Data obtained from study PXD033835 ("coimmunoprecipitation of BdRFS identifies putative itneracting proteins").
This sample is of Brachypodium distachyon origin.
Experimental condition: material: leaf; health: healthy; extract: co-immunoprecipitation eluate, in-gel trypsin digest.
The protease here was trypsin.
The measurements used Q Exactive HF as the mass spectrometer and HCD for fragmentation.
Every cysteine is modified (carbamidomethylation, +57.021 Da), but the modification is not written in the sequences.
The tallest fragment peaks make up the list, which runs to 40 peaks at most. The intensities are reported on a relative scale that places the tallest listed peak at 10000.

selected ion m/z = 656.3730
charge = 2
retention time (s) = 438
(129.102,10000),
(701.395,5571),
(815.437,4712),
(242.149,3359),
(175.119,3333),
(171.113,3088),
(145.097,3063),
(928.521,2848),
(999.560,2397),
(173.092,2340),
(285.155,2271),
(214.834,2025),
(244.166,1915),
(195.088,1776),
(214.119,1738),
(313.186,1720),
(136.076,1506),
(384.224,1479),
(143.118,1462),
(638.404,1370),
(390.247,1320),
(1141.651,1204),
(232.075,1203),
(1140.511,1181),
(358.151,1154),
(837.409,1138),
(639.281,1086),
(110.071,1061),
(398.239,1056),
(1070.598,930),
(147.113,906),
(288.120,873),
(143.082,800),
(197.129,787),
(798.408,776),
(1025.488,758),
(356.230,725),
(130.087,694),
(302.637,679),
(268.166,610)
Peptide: VAAAALNPVDSKR (confident)
Modifications: none; Calculated monoisotopic mass: 1310.7306 Da; Mass error: +0.6 ppm; Share of listed intensity explained: 51%; Backbone bonds with an ion: 8 of 12; From protein: Enoyl reductase (ER) domain-containing protein (LOC100825430, I1I6Q9); Residues: 110-122; Taxon: Brachypodium distachyon; Observed mass: 1310.731 Da
Matched peaks:
175.119 y1 +R
390.247 y3 +SK
701.395 y6 +PVD
815.437 y7 +N
928.521 y8 +L
999.560 y9 +A
1070.598 y10 +A
171.113 b2 +VA
242.149 b3 +A
313.186 b4 +A
384.224 b5 +A
798.408 y7-NH3
143.118 a2
356.230 a5
143.082 AA internal
197.129 PV internal
214.119 AAA internal
285.155 AAAA internal